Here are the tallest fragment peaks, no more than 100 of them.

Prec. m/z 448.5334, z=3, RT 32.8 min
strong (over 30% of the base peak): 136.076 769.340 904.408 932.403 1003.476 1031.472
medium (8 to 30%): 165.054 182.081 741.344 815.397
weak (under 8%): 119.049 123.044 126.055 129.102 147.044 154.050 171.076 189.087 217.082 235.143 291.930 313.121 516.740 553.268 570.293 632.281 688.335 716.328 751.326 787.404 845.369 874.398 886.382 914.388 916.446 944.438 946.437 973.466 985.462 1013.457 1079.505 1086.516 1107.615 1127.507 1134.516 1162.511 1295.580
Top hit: SEMQRHYVMY (almost certain)
Modifications: none; Formula: C58H86N16O17S2; Bonds covered: 6 of 9; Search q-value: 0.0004; Organism: Homo sapiens; Measured neutral mass: 1342.578 Da
Fragment matches:
182.08 → y1
313.12 → y2
1127.51 → y8
217.08 → b2
632.28 → b5
769.34 → b6
932.40 → b7
1031.47 → b8
1162.51 → b9
751.33 → b6-H2O
914.39 → b7-H2O
1013.46 → b8-H2O
189.09 → a2
741.34 → a6
904.41 → a7
1003.48 → a8
1134.52 → a9
553.27 → MQRH internal
136.08 → imm(Y)

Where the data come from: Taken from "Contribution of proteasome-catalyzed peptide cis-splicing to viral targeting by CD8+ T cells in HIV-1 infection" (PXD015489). Taxonomy: Homo sapiens. Sample conditions: strain: C8166; material: T cell line cells; treatment: uninfected; extract: HLA class I-bound peptides (W6/32 immunoprecipitation). The samples were not digested with a protease. Acquired on Orbitrap Fusion Lumos.